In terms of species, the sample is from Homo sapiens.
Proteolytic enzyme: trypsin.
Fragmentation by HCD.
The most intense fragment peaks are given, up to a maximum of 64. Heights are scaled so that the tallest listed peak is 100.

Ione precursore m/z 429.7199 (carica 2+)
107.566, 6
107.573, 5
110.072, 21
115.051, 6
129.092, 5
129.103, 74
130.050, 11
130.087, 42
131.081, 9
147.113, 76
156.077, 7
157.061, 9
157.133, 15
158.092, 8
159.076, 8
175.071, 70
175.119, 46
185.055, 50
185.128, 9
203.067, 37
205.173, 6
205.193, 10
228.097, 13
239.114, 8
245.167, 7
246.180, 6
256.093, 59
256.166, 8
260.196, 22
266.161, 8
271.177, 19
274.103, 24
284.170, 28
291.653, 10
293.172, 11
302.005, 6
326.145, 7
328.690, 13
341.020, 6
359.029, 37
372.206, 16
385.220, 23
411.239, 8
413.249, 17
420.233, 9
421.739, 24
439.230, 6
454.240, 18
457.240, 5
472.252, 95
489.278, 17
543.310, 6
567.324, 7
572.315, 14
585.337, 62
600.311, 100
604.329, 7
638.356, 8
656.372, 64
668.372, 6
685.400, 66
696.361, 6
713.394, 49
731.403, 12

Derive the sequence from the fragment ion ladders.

The precursor, m/z 429.7199 with charge state 2+, has neutral mass 857.425 Da.

The y ions, taken from the C-terminus, build up from water plus a proton (19.018):
y1 147.113: +128.095 = K
y2 284.170: +137.057 = H
y3 385.220: +101.050 = T
y4 472.252: +87.032 = S
y5 585.337: +113.085 = L/I
y6 656.372: +71.035 = A
Going from the last y ion to the whole peptide (MH+): 202.06 = a gap consistent with A + M, or D + S

b series from the N-terminal end, starting value H+ (1.007):
b2 203.067: +202.060 = a gap consistent with A + M, or D + S
b3 274.103: +71.036 = A

Result: [202.060 Da]ALSTHK, incomplete where a mass is shown. L stands for leucine or isoleucine, which have the same mass.

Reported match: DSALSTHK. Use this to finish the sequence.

202.060 = DS (calculated 202.059)
Peptide mass: 857.424 Da (calculated).

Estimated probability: 99%
Fragment annotation: 147.113: y1, 284.170: y2, 385.220: y3, 472.252: y4, 585.337: y5, 293.172: y5++, 656.372: y6, 328.690: y6++, 372.206: y7++, 203.067: b2, 274.103: b3, 129.103: y1-H2O, 130.087: y1-NH3, 266.161: y2-H2O, 454.240: y4-H2O, 567.324: y5-H2O, 638.356: y6-H2O, 185.055: b2-H2O, 256.093: b3-H2O, 175.071: a2, 131.081: internal SA-CO, 157.133: internal AL-CO, 159.076: internal SA, 185.128: internal AL, 239.114: internal TH, 326.145: internal STH, 439.230: internal LSTH, 110.072: imm(H)